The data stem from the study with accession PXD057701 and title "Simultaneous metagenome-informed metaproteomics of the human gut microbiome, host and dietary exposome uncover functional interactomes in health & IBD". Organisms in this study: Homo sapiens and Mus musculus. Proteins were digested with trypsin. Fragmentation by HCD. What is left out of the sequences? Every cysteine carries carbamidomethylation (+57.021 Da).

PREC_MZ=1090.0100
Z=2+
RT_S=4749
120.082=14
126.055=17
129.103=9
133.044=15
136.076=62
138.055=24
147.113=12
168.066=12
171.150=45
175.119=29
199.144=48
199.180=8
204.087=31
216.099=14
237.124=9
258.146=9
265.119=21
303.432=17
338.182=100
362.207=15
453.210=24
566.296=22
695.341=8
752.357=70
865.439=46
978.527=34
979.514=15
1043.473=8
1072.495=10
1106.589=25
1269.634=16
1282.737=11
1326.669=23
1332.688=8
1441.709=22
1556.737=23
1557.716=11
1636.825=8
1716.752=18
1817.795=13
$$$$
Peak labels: y1 +R at 175.119 | y2 +Y at 338.182 | y3 +D at 453.210 | y4 +I at 566.296 | y5 +E at 695.341 | y6 +G at 752.357 | y7 +L at 865.439 | y8 +L at 978.527 | y9 +Q at 1106.589 | y10 +Y at 1269.634 | y11 +G at 1326.669 | y12 +D at 1441.709 | y13 +D at 1556.737 | y14 +C at 1716.752 | y15 +T at 1817.795 | b2 +VV at 199.144 | b3 +Y at 362.207 | a2 at 171.150 | YT-CO internal at 237.124 | YT internal at 265.119 | C(cam) immonium at 133.044 | Y immonium at 136.076
Likeliest peptide: VVYTCDDGYQLLGEIDYR (99%)
Chemical formula: C96H143N23O33S
Monoisotopic mass: 2177.9939 Da
Explained intensity: 74%
Bond coverage: 16 of 17
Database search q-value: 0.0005
Protein match: Complement factor H (Cfh, P06909)
Protein positions: 110-127
Taxon: Mus musculus